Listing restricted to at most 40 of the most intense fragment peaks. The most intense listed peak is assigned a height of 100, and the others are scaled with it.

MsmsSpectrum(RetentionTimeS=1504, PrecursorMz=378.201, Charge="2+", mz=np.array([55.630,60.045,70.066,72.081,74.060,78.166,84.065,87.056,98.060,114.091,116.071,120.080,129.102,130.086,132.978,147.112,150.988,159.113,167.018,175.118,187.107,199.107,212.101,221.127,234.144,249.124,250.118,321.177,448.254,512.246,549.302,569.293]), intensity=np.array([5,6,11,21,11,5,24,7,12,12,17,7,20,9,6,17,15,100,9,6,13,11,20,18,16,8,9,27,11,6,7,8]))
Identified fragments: 147.112 y1; 234.144 y2; 321.177 y3; 569.293 y5; 187.107 b2; 129.102 y1-H2O; 130.086 y1-NH3; 60.045 a1; 159.113 a2; 221.127 int(TF-CO); 249.124 int(TF); 72.081 immonium V; 74.060 immonium T; 120.080 immonium F
Proposed sequence: SVTFSSK
Probability: 95%
Could also be: none found
Molecular formula: C33H54N8O12
Cleavages seen: 4 of 6
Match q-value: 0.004
Protein: Cell division protein FtsX (ftsX, Q8DQH3)
Neutral mass: 754.387 Da
Stretches of unproven order: S1-V2, T3-F4

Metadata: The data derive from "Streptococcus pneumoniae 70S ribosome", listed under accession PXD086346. Sample: Streptococcus pneumoniae TIGR4. Purified 70S ribosomes were lysed in LDS buffer with nuclease. 20 µg of protein was run partway into a 10% Bis-Tris gel and Coomassie stained. Each lane was cut into three slices and digested with trypsin. LC-MS/MS on a Q Exactive HF. Experimental condition: strain: TIGR4; material: purified 70S ribosome; extract: in-gel trypsin digest, three gel slices. Digestion enzyme: trypsin. Instrument: Q Exactive HF.